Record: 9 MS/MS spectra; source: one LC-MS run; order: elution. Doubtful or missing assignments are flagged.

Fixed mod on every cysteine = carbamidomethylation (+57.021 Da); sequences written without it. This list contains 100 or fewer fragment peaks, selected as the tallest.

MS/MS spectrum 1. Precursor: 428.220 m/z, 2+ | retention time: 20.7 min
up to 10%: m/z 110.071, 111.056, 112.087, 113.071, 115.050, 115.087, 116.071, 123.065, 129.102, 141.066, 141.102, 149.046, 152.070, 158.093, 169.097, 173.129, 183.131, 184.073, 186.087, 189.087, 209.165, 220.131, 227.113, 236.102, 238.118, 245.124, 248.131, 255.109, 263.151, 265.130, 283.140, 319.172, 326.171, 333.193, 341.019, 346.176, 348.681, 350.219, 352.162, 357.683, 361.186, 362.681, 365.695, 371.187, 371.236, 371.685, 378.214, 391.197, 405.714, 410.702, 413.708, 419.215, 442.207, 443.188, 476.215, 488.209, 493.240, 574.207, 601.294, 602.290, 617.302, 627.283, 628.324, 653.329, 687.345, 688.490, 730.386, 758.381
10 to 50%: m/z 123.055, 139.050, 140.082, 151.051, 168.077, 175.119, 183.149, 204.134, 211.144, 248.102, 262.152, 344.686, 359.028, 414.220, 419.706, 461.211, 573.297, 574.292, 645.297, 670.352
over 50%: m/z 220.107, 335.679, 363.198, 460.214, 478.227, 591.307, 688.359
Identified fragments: nothing assigned
Best hit: unknown
Precursor neutral mass: 854.425 Da

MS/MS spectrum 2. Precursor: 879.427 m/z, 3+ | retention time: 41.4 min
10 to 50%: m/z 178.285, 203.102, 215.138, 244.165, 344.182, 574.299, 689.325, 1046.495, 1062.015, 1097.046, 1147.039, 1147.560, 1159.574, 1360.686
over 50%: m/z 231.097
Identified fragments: y2 +PK 244.165; y5 +GCI 574.299; y6 +N[Deamidated] 689.325; y9 +DNK 1046.495; y10 +I 1159.574; y22²⁺ 1147.039; b2 +TE 231.097; b3 +I 344.182; a2 203.102; internal-IT 215.138
Best hit: TEITAEGNASTTTTVIDNKN[Deamidated]GCIPK
Match probability: 85%
Other candidates: none
Organism: Mus musculus | Precursor neutral mass: 2635.259 Da | Order taken from the database: T1-E2, T4-V15, D17-K19, G21-I23, P24-K25

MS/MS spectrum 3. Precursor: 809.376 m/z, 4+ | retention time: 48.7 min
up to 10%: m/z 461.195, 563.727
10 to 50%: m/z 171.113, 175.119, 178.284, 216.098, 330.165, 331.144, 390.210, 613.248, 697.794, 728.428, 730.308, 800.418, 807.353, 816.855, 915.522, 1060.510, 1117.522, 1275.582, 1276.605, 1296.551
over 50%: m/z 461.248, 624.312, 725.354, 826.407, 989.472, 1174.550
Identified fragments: y1 +R 175.119; y3 +SQ 390.210; y4 +A 461.248; y5 +Y 624.312; y6 +T 725.354; y7 +T 826.407; y8 +Y 989.472; y9 +A 1060.510; y10 +G 1117.522; y11 +G 1174.550; y12 +T 1275.582; b2 +AV 171.113; b3 +C 331.144; b12 1296.551; b13²⁺ +Y 730.308; b15-H2O²⁺ 807.353; internal-TN 216.098; internal-TLD 330.165
Best hit: AVCTNYKGEASDYATLDVTGGAYTTYASQR as its M+1 isotope
Match probability: 99%
Other candidates: none
Organism: Mus musculus | Precursor neutral mass: 3233.475 Da (M+1 peak) | Order taken from the database: A1-V2, T4-D12, A14-V18, S28-Q29

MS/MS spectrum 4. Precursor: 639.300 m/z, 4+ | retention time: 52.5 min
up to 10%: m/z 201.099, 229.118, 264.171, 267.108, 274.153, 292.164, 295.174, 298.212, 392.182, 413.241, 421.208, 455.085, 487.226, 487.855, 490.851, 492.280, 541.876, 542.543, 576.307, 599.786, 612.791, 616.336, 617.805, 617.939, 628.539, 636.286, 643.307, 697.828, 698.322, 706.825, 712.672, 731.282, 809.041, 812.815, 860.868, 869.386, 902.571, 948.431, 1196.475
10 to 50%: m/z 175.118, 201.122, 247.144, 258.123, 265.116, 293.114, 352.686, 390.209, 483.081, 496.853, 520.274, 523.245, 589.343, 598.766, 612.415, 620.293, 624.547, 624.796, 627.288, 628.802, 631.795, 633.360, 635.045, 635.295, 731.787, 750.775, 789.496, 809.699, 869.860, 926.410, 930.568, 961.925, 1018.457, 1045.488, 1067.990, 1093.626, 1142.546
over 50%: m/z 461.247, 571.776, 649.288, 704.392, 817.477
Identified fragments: y1 +R 175.118; y3 +SQ 390.209; y4 +A 461.247; y5 +K 589.343; y5²⁺ 295.174; y6²⁺ +D 352.686; y8 +ED 948.431; y9 +P 1045.488; y9²⁺ 523.245; y10 +P 1142.546; y10²⁺ 571.776; y12²⁺ +HE[Cation:Fe] 731.282; y12³⁺ 487.855; y13²⁺ +Y 812.815; b2 +KY 292.164; b3 +E 421.208; b4 +V 520.274; b5 +L 633.360; b6 +A 704.392; b7 +L 817.477; b8 +L 930.568; b9 +Y 1093.626; b11²⁺ +HE[Cation:Fe] 706.825; b2-H2O 274.153; b5-NH3 616.336; b11-H2O²⁺ 697.828; a2 264.171; a4 492.280; a8 902.571; parent-NH3⁴⁺ 635.045; internal-EV-CO 201.122; internal-EV 229.118; internal-YE-CO 265.116; internal-YE 293.114; internal-LAL 298.212; internal-YEV 392.182; internal-EVLA 413.241; internal-YHE[Cation:Fe] 483.081; parent-NH3⁴⁺ iso1 635.295; y12²⁺ iso1 731.787
Best hit: KYEVLALLYHEPPEDDKASQR, carrying an iron(III) ion in place of three protons (+52.911 Da) at an undetermined site
Match probability: 90%
Other candidates: none
Organism: Mus musculus | Precursor neutral mass: 2553.171 Da

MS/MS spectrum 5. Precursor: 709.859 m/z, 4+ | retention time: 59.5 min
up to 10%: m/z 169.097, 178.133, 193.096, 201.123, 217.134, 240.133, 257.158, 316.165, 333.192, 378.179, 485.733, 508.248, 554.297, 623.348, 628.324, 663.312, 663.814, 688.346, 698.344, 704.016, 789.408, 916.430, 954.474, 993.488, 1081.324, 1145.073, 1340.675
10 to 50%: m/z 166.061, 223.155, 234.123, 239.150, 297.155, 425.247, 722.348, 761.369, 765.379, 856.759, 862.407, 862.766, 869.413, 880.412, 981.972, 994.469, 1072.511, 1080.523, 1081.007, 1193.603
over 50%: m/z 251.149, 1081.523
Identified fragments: y2 +WK 333.192; y5 +GHT 628.324; y6 +H 765.379; y7 +D 880.412; y8 +L 993.488; y9 +S 1080.523; y10 +I 1193.603; y11 +F 1340.675; y16²⁺ 981.972; y18²⁺ +PT 1081.007; y19²⁺ +K 1145.073; b2 +LH 251.149; y2-NH3 316.165; y7-H2O 862.407; y18-NH3²⁺ 1072.511; a2 223.155; internal-PA 169.097; internal-IS 201.123; internal-QK 257.158; internal-PAQ 297.155; internal-PAQK 425.247; internal-PAQKPT 623.348; y9 iso1 1081.523
Best hit: LHPAQKPTPFAFCFISLDHGHTWK as its M+1 isotope
Match probability: 98%
Other candidates: none
Organism: Mus musculus | Precursor neutral mass: 2835.407 Da (M+1 peak) | Order taken from the database: L1-H2, P3-Q5, P7-T8, P9-C13, G20-T22, W23-K24

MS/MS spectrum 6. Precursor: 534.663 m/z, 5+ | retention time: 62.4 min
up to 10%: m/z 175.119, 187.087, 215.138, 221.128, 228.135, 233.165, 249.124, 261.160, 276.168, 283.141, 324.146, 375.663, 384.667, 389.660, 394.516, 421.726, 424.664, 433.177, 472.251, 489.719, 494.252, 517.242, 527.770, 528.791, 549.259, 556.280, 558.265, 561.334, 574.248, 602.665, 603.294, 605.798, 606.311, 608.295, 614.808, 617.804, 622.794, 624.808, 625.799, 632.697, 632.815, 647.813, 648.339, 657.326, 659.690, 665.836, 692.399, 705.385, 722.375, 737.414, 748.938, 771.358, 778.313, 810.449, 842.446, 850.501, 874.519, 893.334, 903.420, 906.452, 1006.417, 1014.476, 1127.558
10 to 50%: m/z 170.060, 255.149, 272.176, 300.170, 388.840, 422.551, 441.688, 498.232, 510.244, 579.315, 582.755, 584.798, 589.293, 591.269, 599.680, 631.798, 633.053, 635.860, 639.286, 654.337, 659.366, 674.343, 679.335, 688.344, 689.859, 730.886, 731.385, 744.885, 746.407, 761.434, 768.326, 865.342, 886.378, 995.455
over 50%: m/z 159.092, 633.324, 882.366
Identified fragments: y1 +R 175.119; y2 +T 276.168; y4 +D[Dehydrated]H 510.244; y5 +E 639.286; y6 +E 768.326; y6²⁺ 384.667; y7 +N 882.366; y7²⁺ 441.688; y8 +I 995.455; y8²⁺ 498.232; y9²⁺ +W 591.269; y9³⁺ 394.516; y10²⁺ +I 647.813; b4 494.252; b5 +N 608.295; b6 +Y 771.358; b7 +D 886.378; b8 +K 1014.476; b9²⁺ +T 558.265; b10²⁺ +F 631.798; b11²⁺ +L 688.344; b12²⁺ +I 744.885; y6-H2O²⁺ 375.663; y7-NH3 865.342; y7-NH3²⁺ 433.177; y8-NH3²⁺ 489.719; y9-NH3²⁺ 582.755; b9-H2O²⁺ 549.259; b10-H2O²⁺ 622.794; b11-H2O²⁺ 679.335; internal-TF-CO 221.128; internal-IN 228.135; internal-FL-CO 233.165; internal-TF 249.124; internal-FL 261.160; internal-IW-CO 272.176; internal-IW 300.170; internal-WH 324.146; imm(W) 159.092
Best hit: GIWHNYDKTFLIWINEED[Dehydrated]HTR
Match probability: 70%
Other candidates: GIWHNYDKTFLIWINEEDHT[Dehydrated]R [10%]
The fragments leave the site open.
Precursor neutral mass: 2668.279 Da

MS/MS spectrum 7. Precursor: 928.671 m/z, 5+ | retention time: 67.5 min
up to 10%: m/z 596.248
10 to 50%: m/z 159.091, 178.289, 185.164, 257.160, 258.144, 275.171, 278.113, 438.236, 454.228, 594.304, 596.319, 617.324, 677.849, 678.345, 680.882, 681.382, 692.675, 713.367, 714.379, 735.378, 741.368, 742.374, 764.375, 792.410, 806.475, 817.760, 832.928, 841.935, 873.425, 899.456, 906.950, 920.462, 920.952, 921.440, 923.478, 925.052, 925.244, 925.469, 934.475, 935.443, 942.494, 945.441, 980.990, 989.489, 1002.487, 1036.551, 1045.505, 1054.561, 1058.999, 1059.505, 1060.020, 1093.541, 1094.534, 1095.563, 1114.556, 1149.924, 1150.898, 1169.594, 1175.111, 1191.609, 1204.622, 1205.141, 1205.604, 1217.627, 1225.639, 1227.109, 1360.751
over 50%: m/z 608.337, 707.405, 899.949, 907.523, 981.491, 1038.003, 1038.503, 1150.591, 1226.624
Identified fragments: y2 +QK 275.171; y3 +Y 438.236; y5 +GL 608.337; y6 +V 707.405; y7 +V 806.475; y8 +T 907.523; y9 +E 1036.551; y10 +N 1150.591; y12 +PL 1360.751; y12²⁺ 680.882; y2-H2O 257.160; y2-NH3 258.144; b5-NH3 596.248; internal-PLNE 454.228; imm(W) 159.091; y12²⁺ iso1 681.382
Best hit: QEAHFSLVHYAGTVDYNIM[Oxidation]GWLEKNK[GG]DPLNETVVGLYQK as its M+2 isotope
Match probability: 30%
Other candidates: QEAHFSLVHYAGTVDYNIM[Oxidation]GWLEK[GG]NKDPLNETVVGLYQK as its M+2 isotope [20%]
The fragments leave the site open.
Precursor neutral mass: 4638.319 Da (M+2 peak)

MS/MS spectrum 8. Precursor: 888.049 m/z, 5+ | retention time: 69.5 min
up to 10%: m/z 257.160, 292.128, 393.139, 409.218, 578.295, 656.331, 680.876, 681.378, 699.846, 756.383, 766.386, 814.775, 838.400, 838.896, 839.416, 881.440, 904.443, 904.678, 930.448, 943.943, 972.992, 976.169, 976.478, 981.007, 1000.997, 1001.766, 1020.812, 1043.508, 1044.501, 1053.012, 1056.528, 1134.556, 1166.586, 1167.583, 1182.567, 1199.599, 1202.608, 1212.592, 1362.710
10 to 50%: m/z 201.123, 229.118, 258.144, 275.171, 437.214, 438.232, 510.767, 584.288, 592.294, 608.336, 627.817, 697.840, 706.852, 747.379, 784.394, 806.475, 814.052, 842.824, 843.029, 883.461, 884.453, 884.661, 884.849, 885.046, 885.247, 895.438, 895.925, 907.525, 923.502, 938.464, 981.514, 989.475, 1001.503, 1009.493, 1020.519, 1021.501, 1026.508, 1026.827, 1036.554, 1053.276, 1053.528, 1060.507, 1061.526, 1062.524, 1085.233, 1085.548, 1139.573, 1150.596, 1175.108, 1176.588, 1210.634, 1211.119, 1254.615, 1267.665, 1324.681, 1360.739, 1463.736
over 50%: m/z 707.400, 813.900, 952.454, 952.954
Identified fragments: y2 +QK 275.171; y3 +Y 438.232; y5 +GL 608.336; y6 +V 707.400; y7 +V 806.475; y8 +T 907.525; y9 +E 1036.554; y10 +N 1150.596; y12 +PL 1360.739; y12²⁺ 680.876; y16²⁺ 923.502; y17²⁺ +D 981.007; y20²⁺ +GW[Dioxidation]L 1175.108; y21²⁺ +A 1210.634; y28³⁺ 1061.526; y29³⁺ +A 1085.233; y30³⁺ +Y 1139.573; b2 +VE 229.118; b4 +AH 437.214; b5 +F 584.288; b7 +SL 784.394; b8 +V 883.461; b9 +H 1020.519; b9²⁺ 510.767; b10²⁺ +Y 592.294; b11 +A 1254.615; b11²⁺ 627.817; b12²⁺ +G 656.331; b13²⁺ +T 706.852; b14²⁺ +V 756.383; b15²⁺ +D 813.900; b16²⁺ +Y 895.438; b17²⁺ +N 952.454; b19²⁺ +IA 1044.501; y2-H2O 257.160; y2-NH3 258.144; y20-NH3²⁺ 1166.586; b7-H2O 766.386; b13-H2O²⁺ 697.840; b14-H2O²⁺ 747.379; b17-NH3²⁺ 943.943; a2 201.123; a4 409.218; parent-H2O⁵⁺ 884.453; parent-NH3⁵⁺ 884.661; internal-YQ 292.128; internal-DYN 393.139; y12²⁺ iso1 681.378; b17²⁺ iso1 952.954; y17²⁺ iso1 981.514
Best hit: VEAHFSLVHYAGTVDYNIAGW[Dioxidation]LDKNKDPLNETVVGLYQK
Match probability: 85%
Other candidates: none
Organism: Mus musculus | Precursor neutral mass: 4435.209 Da | Order taken from the database: V1-E2, A3-H4, S6-L7, G20-L22, K24-D27, P28-L29, G35-L36, Q38-K39

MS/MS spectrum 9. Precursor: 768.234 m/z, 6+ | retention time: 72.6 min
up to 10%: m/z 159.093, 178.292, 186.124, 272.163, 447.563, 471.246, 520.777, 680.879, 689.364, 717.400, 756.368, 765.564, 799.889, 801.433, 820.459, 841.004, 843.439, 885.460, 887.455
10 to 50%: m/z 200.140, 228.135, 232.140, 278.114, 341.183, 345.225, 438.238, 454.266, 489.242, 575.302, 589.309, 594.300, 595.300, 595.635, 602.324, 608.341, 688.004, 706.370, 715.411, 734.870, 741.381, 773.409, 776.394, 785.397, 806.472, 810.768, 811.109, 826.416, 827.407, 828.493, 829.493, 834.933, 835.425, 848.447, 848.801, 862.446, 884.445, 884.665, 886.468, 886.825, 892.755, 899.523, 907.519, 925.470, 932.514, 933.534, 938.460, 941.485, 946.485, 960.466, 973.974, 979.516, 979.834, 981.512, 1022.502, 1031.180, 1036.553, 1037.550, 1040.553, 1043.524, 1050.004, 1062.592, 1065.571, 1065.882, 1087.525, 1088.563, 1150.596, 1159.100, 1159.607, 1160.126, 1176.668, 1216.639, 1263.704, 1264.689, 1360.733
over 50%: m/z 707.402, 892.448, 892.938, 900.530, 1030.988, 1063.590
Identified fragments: y3 +YQK 438.238; y5 +GL 608.341; y6 +V 707.402; y7 +V 806.472; y8 +T 907.519; y8²⁺ 454.266; y9 +E 1036.553; y10 +N 1150.596; y11 +L 1263.704; y12 +P 1360.733; y12²⁺ 680.879; imm(W) 159.093; y9 iso1 1037.550
Best hit: QEAHFSLVHYAGTVDYNILGWLQKNK[GG]DPLNETVVGLYQK as its M+2 isotope
Match probability: 35%
Other candidates: QEAHFSLVHYAGTVDYNILGWLQK[GG]NKDPLNETVVGLYQK as its M+2 isotope [20%]
The fragments leave the site open.
Precursor neutral mass: 4603.360 Da (M+2 peak)

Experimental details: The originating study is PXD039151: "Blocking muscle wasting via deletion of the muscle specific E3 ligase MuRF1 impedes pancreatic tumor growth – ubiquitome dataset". Species: Mus musculus. Conditions of this sample: material: tibialis anterior muscle (pooled); extract: diGly (K-ε-GG) ubiquitin remnant peptide enrichment. Cleavage enzyme: trypsin. Note that the data were acquired on Orbitrap Fusion Lumos with HCD fragmentation.